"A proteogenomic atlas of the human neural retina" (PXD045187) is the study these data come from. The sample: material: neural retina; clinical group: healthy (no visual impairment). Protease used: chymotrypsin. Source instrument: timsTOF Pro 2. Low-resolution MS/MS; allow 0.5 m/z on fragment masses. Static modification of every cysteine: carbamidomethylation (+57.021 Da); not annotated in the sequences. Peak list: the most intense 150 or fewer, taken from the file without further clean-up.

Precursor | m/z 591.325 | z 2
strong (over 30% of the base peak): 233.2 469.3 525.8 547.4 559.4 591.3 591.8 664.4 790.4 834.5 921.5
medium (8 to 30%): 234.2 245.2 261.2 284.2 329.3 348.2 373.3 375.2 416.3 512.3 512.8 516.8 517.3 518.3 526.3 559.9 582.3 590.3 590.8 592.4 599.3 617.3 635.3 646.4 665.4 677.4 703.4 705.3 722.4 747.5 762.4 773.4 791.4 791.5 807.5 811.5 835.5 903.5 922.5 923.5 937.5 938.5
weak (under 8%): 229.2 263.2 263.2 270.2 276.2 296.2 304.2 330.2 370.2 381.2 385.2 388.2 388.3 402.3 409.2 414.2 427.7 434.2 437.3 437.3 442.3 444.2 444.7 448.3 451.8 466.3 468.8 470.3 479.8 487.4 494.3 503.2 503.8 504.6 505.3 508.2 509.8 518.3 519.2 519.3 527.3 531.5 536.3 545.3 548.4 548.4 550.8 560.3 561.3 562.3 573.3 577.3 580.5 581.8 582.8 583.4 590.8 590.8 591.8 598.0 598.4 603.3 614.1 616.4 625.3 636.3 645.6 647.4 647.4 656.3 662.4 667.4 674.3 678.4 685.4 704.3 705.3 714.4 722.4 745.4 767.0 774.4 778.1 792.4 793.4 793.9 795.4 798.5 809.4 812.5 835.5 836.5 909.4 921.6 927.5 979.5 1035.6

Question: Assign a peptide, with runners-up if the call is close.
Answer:
1. M(+15.99)LSSTVSSKIL [near certain, 99%]

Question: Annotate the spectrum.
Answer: 233.2 a2, 245.2 y2, 261.2 b2, 348.2 b3, 373.3 y3, 442.3 y4-H2O, 469.3 b9++, 525.8 b10++, 536.3 b5, 547.4 y5, 548.4 y5 iso1, 582.3 precursor-H2O++, 617.3 b6-H2O, 635.3 b6, 646.4 y6, 647.4 y6 iso1, 722.4 b7, 747.5 y7, 809.4 b8, 834.5 y8, 835.5 y8 iso1, 903.5 y9-H2O, 921.5 y9, 937.5 b9, 938.5 b9 iso1

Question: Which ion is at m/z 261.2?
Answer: The ion at m/z 261.2 is b2, corresponding to the first 2 residues (ML), charge 1+.